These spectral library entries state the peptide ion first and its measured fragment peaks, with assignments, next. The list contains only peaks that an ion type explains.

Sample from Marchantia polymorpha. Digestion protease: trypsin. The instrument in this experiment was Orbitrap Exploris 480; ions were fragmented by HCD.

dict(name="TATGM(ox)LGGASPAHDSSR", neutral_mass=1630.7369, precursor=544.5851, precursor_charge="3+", moz=np.array([131.0815, 145.0969, 159.0763, 169.0971, 173.0918, 175.1186, 185.0918, 186.0868, 205.0637, 228.1335, 233.1319, 261.1270, 273.1194, 274.1398, 288.1014, 301.1377, 306.1117, 313.1511, 318.1481, 349.1817, 385.1823, 428.6981, 464.2095, 492.7293, 512.2352, 521.2380, 577.7798, 601.2679, 647.8079, 651.2994, 672.3027, 679.8119, 730.3340, 769.3578, 856.3901, 927.4222, 984.4482, 1041.4701, 1154.5538]), relInt=np.array([8, 100, 13, 7, 62, 26, 7, 11, 20, 12, 12, 6, 7, 6, 6, 31, 22, 8, 5, 22, 52, 31, 32, 14, 7, 72, 35, 31, 12, 6, 19, 7, 5, 94, 37, 10, 24, 54, 18]), assignment=["int(TG-CO)", "a2", "int(TG)", "int(PA)", "b2", "y1", "int(SP)", "int(GGA)", "int(GM(ox))", "int(LGG)", "int(M(ox)L-CO)", "int(M(ox)L)", "int(GGAS)", "b3", "int(TGM(ox)-H2O)", "y5^2", "int(TGM(ox))", "b4-H2O", "int(GM(ox)L)", "y3", "y7^2", "y8^2", "y4", "y10^2", "y11-H2O^2", "y11^2", "y12^2", "y5", "y14-CH4SO^2", "y13^2", "y6", "y14^2", "y15^2", "y7", "y8", "y9", "y10", "y11", "y12"])
Reliability: confident

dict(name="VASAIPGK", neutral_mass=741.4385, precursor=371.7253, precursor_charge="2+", moz=np.array([129.1020, 130.0864, 143.1177, 147.1128, 171.1127, 204.1337, 283.1766, 301.1865, 414.2715, 572.3385, 643.3762]), relInt=np.array([10, 5, 30, 10, 18, 9, 3, 100, 6, 10, 9]), assignment=["y1-H2O", "y1-NH3", "a2", "y1", "b2", "y2", "y3-H2O", "y3", "y4", "y6", "y7"])
Reliability: confident